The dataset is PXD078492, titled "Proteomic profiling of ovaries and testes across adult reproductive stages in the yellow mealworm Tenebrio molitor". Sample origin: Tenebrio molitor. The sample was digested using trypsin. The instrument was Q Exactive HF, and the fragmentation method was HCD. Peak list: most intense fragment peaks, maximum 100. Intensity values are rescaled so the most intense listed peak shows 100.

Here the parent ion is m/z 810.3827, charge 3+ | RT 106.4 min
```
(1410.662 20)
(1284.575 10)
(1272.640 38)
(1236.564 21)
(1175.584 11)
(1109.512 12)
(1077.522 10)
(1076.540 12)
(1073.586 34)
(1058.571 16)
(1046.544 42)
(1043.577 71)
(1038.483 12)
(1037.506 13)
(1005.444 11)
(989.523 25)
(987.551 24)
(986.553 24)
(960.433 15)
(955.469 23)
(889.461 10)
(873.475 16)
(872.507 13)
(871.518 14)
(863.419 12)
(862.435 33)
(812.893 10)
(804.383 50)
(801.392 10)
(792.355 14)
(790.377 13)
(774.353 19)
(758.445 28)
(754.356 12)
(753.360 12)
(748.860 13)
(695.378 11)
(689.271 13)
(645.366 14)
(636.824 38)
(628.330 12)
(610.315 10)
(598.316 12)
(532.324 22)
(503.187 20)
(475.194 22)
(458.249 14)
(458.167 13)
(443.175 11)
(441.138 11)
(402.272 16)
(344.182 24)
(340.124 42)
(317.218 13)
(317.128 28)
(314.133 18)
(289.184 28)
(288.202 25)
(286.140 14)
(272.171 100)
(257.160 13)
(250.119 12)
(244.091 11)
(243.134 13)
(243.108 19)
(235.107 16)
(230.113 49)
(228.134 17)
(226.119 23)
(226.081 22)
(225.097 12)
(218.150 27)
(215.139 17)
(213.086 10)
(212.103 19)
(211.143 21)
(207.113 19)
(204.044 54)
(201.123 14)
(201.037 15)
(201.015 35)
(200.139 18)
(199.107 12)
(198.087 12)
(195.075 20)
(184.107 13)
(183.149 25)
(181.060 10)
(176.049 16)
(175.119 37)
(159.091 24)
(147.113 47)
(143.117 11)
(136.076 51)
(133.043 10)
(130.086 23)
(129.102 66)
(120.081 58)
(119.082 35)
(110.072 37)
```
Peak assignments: y_1 +K at 147.113, y_2 +A at 218.150, y_3 +A at 289.184, y_4 +I at 402.272, y_8 at 872.507, y_9 +D at 987.551, y_10 +A at 1058.571, y_11^2 +H at 598.316, y_14^2 +DAD at 748.860, y_15^2 +Q at 812.893, y_16^2 +V at 862.435, y_17^2 +W at 955.469, b_2 +QN at 243.108, y_1-H2O at 129.102, y_1-NH3 at 130.086, y_2-H2O at 200.139, y_2-NH3 at 201.123, y_5-H2O^2 at 257.160, b_2-H2O at 225.097, b_2-NH3 at 226.081, b_3-NH3 at 340.124, b_4-NH3 at 503.187, b_5-NH3 at 689.271, b_17-H2O^2 at 1005.444, precursor-H2O^3 at 804.383, imm. H at 110.072, imm. Y at 136.076, imm. W at 159.091
Suggested sequence: QNNYWVQDADHADDLLEIAAK
Probability correct: 99%
Next best: none in contention
Elemental formula: C106H157N29O37
Matched intensity: 31%
Bonds covered: 13 of 20
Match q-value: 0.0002
Order not fixed by the main ion series: Q1-N2, N3-Y4, D8-D10, D14-E17